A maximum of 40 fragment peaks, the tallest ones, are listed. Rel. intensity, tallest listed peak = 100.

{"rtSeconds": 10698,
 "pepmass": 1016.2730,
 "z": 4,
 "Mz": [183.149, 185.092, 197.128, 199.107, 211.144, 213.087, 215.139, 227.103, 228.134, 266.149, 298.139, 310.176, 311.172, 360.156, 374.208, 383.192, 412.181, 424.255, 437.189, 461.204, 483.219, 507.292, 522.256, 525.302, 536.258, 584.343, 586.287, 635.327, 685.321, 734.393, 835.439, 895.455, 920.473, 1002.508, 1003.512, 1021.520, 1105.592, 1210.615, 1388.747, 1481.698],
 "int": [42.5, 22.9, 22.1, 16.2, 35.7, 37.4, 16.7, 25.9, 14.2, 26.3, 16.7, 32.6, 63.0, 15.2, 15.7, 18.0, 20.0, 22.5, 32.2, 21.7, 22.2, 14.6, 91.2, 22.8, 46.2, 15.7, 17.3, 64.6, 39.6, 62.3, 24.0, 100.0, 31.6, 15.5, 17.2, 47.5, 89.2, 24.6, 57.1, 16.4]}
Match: NGHQVVVWTPDFTPEANASVPVNLTPSVPIPLYPDYK (prob. 0.90)
Mods: none; Formula: C189H281N45O55; Calculated mass: 4061.0575 Da; Mass error: +1.3 ppm; Bonds covered: 12 of 36; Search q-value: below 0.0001; Organism: Chlorobaculum tepidum; Measured neutral mass: 4061.063 Da; Order not shown by the fragments: N1-Q4, P10-T25, P26-V28, P29-I30, P31-L32, P34-D35, Y36-K37
Fragment matches: 183.149 = PI-CO internal; 185.092 = PS internal; 197.128 = VP internal; 199.107 = TP internal; 211.144 = PI internal; 213.087 = PD internal; 215.139 = LT internal; 227.103 = PE internal; 228.134 = QV internal; 298.139 = PEA internal; 310.176 = y2; 311.172 = PVN internal; 360.156 = PDF internal; 374.208 = PLY internal; 412.181 = PEAN internal; 424.255 = PVNL internal; 437.189 = b4; 461.204 = TPDF internal; 483.219 = PEANA internal; 522.256 = y4; 525.302 = PVNLT internal; 536.258 = b5; 584.343 = PIPLY internal; 586.287 = PLYPD internal; 635.327 = b6; 685.321 = y5; 734.393 = b7; 895.455 = y7; 920.473 = b8; 1003.512 = b9-H2O; 1021.520 = b9; 1105.592 = y9; 1388.747 = y12

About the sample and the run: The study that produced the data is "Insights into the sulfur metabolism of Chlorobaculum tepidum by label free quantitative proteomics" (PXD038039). Sample source (organism): Chlorobaculum tepidum TLS. Recorded for this sample: material: whole cell lysate; time: 20 hours post incubation. Digest: trypsin. MS2 fragmentation method: HCD.